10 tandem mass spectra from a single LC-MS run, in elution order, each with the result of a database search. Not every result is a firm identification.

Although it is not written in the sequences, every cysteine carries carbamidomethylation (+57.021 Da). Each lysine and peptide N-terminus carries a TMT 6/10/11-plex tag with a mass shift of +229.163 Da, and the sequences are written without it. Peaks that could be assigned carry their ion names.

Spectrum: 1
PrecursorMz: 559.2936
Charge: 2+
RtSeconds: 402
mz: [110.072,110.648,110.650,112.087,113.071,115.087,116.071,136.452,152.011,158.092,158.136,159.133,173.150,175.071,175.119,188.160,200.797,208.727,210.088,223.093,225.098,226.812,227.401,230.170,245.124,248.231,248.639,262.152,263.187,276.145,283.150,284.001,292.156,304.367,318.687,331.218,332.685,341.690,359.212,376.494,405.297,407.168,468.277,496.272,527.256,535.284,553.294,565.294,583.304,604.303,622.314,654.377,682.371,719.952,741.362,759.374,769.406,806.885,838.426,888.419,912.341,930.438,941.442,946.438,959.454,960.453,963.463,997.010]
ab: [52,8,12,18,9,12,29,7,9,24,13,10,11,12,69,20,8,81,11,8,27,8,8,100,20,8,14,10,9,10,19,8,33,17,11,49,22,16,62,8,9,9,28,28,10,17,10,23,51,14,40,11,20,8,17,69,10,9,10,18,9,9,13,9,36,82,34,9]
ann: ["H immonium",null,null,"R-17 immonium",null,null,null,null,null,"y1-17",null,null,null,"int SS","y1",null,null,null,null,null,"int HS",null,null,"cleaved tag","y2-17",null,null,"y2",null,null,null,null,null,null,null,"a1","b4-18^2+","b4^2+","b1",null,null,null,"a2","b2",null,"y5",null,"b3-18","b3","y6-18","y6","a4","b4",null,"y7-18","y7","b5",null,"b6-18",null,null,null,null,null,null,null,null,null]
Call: EHSVSSSR
Match confidence: 0.99
Monoisotopic mass: 1116.5726 Da
Bond coverage: 7 of 7
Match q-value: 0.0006
From protein: Zinc finger protein 830 (ZNF830, Q96NB3)
Protein's organism: Homo sapiens

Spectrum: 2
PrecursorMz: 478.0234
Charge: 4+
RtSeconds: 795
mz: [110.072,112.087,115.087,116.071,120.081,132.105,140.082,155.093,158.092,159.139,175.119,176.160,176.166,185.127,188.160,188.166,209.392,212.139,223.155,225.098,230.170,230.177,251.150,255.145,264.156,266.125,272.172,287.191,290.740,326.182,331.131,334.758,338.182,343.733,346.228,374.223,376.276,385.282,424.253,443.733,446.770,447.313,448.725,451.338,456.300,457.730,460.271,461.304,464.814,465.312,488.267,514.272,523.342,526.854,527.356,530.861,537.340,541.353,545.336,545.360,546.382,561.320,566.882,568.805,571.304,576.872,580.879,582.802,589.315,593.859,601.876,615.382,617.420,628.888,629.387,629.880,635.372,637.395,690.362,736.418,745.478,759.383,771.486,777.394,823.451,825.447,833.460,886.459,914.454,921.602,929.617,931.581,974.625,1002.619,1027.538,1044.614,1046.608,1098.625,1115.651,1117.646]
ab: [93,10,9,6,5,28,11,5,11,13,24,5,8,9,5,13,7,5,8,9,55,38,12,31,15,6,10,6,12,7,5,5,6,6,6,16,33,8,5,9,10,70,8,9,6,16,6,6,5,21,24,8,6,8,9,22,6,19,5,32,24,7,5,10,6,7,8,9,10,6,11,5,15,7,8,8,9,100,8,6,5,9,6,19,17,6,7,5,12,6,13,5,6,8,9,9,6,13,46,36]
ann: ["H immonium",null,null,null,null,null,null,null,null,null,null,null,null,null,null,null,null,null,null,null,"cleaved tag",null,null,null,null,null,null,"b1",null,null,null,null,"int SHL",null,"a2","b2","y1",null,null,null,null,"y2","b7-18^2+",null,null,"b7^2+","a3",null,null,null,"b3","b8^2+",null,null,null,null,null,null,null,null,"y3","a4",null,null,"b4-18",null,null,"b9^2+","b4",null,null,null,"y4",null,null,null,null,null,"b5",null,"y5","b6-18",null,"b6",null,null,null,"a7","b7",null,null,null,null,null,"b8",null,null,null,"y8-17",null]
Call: GSNTTSHLHQAVAK
Match confidence: 0.99
Monoisotopic mass: 1908.0583 Da
Bond coverage: 13 of 13
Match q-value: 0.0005
From protein: Cytochrome b-c1 complex subunit 2, mitochondrial (UQCRC2, P22695)
Protein's organism: Homo sapiens

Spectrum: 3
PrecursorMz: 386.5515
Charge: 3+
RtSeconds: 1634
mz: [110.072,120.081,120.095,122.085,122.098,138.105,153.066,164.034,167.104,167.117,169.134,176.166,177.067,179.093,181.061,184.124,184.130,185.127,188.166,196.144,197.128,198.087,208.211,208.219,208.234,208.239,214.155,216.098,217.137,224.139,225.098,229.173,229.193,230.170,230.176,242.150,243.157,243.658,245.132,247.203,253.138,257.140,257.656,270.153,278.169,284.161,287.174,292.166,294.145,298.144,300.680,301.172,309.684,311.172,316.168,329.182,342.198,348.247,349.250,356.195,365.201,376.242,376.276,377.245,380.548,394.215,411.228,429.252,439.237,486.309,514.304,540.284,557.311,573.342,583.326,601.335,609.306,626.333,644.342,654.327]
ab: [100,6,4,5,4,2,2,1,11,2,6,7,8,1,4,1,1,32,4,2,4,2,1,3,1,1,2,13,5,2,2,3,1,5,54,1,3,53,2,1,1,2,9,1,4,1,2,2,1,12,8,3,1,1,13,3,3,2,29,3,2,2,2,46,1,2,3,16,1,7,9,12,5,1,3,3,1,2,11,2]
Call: no peptide assigned

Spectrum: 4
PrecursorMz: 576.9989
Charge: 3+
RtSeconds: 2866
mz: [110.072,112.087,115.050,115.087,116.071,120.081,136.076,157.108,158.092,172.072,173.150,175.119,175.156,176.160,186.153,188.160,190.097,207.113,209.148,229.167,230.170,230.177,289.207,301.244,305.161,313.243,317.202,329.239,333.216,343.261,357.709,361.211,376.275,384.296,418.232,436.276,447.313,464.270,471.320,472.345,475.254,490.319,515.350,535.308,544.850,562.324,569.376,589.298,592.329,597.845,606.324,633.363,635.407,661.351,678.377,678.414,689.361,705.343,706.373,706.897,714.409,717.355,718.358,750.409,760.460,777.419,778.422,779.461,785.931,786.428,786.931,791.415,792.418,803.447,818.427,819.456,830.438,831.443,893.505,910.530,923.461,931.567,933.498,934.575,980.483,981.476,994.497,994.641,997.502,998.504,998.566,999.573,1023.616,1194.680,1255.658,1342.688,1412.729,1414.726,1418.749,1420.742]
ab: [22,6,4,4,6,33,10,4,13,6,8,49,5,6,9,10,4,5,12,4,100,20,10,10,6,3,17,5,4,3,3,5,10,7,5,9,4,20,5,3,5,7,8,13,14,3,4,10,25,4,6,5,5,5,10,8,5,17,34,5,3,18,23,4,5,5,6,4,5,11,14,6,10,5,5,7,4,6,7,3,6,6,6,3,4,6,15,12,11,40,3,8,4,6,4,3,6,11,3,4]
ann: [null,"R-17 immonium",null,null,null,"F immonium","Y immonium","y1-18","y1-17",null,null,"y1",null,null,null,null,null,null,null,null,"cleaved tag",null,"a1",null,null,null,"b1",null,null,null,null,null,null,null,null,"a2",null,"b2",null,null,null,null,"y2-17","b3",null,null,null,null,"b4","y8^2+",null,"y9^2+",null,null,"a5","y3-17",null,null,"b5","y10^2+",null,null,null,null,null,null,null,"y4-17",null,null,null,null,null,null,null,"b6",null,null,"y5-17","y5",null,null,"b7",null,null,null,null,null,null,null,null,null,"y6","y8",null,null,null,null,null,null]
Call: SFAGNLNTYKR
Match confidence: 0.99
Monoisotopic mass: 1727.9724 Da
Bond coverage: 8 of 10
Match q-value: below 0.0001
From protein: ATP-dependent 6-phosphofructokinase, platelet type (PFKP, Q01813)
Protein's organism: Homo sapiens
Likely interfering peptide: MGGNQLFR (2+), giving b2 418.232, b3 475.254, b4 589.298, b5 717.355, y7 791.415, b6 830.438

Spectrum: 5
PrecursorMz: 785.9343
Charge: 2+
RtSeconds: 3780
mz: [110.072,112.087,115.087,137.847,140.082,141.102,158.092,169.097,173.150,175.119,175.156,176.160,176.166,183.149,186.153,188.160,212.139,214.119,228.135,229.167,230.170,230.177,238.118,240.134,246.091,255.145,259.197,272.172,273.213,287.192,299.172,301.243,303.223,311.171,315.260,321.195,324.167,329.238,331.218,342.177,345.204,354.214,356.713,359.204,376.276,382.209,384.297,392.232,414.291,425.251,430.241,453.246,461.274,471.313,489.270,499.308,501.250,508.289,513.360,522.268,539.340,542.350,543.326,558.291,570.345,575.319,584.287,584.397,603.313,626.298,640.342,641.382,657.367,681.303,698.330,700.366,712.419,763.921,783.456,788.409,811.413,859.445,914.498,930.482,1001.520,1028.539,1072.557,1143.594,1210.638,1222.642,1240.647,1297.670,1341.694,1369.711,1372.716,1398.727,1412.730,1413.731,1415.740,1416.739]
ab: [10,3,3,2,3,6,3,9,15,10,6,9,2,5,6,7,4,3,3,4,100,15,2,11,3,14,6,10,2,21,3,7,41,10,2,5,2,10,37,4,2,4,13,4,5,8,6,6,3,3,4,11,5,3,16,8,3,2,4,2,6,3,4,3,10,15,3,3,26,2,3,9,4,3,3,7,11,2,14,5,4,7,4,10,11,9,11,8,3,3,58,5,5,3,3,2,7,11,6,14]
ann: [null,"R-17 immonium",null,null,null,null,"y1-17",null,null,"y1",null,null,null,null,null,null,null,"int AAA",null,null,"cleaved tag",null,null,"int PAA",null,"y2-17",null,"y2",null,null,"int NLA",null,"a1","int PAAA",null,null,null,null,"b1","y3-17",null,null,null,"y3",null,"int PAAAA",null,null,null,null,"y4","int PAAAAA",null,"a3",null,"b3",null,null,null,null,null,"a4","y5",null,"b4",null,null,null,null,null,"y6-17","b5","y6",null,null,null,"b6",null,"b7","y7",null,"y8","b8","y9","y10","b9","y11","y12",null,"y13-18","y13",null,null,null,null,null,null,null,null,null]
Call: TPAAAAAMNLASPR
Match confidence: 0.99
Monoisotopic mass: 1569.8500 Da
Bond coverage: 13 of 13
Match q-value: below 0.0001
From protein: Serine/arginine repetitive matrix protein 2 (SRRM2, Q9UQ35)
Protein's organism: Homo sapiens

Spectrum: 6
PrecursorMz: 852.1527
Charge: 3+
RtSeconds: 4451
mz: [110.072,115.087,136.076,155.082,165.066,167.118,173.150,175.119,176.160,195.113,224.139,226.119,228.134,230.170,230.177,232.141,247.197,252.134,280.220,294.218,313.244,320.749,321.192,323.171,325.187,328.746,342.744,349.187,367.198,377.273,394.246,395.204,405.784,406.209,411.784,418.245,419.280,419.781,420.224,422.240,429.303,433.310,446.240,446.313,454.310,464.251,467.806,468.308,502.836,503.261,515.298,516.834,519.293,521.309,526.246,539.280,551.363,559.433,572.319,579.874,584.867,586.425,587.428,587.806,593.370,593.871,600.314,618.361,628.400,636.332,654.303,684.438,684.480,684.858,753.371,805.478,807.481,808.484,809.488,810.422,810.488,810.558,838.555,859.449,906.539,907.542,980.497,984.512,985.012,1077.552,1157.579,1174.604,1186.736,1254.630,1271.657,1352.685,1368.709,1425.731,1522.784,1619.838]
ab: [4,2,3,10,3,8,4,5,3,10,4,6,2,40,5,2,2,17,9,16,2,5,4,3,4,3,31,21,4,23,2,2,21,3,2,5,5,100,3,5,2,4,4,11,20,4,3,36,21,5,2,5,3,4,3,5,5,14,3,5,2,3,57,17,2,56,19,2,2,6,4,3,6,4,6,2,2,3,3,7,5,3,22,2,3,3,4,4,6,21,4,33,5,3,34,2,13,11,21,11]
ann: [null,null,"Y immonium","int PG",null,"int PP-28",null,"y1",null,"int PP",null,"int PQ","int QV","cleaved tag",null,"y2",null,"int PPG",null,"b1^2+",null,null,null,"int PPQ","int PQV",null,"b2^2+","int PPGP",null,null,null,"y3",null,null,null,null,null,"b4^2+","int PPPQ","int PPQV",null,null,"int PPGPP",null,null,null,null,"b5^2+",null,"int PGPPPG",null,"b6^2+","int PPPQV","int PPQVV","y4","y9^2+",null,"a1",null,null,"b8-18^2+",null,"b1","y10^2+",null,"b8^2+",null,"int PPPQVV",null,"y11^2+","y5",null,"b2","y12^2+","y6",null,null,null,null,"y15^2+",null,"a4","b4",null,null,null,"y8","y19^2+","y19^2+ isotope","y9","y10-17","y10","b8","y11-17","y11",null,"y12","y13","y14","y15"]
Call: KPPGPPPGPPPPQVVQMYGR
Match confidence: 0.99
Monoisotopic mass: 2553.4296 Da
Bond coverage: 17 of 19
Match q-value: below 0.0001
From protein: WW domain-binding protein 11 (WBP11, Q9Y2W2)
Protein's organism: Homo sapiens

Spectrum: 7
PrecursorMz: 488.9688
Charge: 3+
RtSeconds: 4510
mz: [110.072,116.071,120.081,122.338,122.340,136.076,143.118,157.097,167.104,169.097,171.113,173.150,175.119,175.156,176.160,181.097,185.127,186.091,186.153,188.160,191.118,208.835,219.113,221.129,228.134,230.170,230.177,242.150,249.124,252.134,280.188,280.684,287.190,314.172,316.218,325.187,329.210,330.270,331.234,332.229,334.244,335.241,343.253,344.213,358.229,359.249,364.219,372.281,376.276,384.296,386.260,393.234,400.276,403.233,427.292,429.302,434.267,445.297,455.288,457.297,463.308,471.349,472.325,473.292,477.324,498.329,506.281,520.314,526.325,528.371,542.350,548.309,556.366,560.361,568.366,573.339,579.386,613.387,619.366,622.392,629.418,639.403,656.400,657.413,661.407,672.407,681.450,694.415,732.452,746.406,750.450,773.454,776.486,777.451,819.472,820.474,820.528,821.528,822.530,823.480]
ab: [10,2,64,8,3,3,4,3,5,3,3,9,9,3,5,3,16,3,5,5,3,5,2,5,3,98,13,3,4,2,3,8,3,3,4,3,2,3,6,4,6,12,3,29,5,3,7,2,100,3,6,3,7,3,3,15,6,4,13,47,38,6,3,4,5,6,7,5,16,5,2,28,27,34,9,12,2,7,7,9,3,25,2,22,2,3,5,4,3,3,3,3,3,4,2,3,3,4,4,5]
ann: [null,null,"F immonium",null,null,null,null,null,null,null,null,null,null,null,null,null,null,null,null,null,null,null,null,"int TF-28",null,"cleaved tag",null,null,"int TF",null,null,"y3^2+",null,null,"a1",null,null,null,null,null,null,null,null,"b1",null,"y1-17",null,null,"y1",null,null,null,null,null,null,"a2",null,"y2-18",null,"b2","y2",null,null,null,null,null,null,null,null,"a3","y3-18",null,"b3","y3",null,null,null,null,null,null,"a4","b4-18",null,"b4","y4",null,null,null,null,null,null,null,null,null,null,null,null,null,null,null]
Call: NLVTFTPSK
Match confidence: 0.99
Monoisotopic mass: 1463.8754 Da
Bond coverage: 8 of 8
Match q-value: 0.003
From protein: Dedicator of cytokinesis protein 5 (DOCK5, Q9H7D0)
Protein's organism: Homo sapiens

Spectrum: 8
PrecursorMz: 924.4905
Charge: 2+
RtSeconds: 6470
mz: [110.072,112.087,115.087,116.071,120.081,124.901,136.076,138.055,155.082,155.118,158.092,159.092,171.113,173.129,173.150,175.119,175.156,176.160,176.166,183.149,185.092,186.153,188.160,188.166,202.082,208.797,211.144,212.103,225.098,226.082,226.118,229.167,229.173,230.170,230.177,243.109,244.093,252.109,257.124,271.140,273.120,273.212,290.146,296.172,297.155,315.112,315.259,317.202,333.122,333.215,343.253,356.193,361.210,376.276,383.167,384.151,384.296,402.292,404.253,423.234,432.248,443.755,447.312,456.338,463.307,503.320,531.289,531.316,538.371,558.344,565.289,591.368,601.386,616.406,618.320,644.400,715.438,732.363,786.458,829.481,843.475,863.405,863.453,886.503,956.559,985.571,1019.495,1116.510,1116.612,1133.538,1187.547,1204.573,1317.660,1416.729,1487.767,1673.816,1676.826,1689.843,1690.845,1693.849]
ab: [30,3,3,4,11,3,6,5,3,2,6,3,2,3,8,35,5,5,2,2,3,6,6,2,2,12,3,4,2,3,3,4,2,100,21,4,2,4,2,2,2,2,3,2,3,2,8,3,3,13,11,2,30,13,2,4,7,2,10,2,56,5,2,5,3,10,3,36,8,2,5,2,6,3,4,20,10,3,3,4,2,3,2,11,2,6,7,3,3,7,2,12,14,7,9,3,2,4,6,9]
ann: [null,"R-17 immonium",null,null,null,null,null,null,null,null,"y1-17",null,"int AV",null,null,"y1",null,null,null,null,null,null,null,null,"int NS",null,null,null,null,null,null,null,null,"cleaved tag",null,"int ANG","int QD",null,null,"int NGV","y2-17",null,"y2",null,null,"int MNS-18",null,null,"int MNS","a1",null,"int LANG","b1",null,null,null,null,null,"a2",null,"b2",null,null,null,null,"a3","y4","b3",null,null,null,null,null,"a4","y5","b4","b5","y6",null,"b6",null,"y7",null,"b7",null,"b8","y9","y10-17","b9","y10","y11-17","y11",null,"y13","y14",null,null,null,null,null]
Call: MAVLANGVMNSLQDR
Match confidence: 0.99
Monoisotopic mass: 1846.9596 Da
Bond coverage: 13 of 14
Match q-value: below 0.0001
From protein: ADP-ribosylation factor GTPase-activating protein 2 (ARFGAP2, Q8N6H7)
Protein's organism: Homo sapiens

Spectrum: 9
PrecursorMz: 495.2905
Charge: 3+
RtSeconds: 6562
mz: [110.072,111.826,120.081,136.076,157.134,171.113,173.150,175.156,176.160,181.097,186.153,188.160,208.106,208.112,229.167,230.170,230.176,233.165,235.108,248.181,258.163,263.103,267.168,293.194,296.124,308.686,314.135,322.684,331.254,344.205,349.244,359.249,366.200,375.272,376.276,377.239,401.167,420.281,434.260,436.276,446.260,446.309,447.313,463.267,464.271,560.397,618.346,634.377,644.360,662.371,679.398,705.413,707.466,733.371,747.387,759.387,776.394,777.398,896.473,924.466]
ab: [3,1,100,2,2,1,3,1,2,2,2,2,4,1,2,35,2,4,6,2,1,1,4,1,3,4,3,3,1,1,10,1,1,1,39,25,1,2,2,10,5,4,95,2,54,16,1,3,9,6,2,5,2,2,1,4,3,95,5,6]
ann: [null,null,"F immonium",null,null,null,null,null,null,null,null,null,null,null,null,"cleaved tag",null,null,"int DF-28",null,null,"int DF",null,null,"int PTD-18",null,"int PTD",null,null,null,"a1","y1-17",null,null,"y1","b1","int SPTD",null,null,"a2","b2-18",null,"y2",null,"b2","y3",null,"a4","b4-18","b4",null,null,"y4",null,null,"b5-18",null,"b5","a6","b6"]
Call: FSPTDFLAK
Match confidence: 0.99
Monoisotopic mass: 1482.8488 Da
Bond coverage: 7 of 8
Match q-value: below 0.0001
From protein: Leucine-rich PPR motif-containing protein, mitochondrial (LRPPRC, P42704)
Protein's organism: Homo sapiens

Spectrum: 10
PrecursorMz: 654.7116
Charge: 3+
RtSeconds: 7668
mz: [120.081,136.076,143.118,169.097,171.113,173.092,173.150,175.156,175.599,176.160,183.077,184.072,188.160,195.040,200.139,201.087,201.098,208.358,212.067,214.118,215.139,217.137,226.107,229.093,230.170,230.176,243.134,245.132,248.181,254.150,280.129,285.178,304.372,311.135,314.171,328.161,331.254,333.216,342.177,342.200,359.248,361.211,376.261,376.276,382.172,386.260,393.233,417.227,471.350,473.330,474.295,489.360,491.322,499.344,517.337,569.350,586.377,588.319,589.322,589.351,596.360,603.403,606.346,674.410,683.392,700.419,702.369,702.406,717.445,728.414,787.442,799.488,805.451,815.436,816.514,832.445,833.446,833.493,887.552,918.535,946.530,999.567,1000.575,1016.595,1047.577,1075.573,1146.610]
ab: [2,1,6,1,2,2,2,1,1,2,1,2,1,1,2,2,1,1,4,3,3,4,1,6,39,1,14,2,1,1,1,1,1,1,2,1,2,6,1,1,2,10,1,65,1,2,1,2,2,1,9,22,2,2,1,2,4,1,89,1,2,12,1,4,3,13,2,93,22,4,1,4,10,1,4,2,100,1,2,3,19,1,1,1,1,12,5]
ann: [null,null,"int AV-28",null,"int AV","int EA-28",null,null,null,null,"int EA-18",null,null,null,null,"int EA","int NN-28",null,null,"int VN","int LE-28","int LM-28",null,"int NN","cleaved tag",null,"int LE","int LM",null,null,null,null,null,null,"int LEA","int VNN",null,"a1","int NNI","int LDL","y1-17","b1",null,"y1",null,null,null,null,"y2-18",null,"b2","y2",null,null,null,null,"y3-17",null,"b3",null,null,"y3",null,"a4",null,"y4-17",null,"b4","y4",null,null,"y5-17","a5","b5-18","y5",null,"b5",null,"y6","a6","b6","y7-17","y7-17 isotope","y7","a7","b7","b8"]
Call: MLDLMLEAVNNIK
Match confidence: 0.99
Monoisotopic mass: 1961.1095 Da
Bond coverage: 12 of 12
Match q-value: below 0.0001
From protein: Polypeptide N-acetylgalactosaminyltransferase 3 (GALNT3, Q14435)
Protein's organism: Homo sapiens

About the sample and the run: Derived from Homo sapiens. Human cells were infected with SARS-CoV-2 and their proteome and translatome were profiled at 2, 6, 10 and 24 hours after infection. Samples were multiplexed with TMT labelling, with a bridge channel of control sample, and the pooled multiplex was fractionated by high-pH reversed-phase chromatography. Recorded for this sample: run type: fraction series; material: cells; fraction: 7. The sample was digested using trypsin. Instrument and fragmentation method: Q Exactive HF, HCD.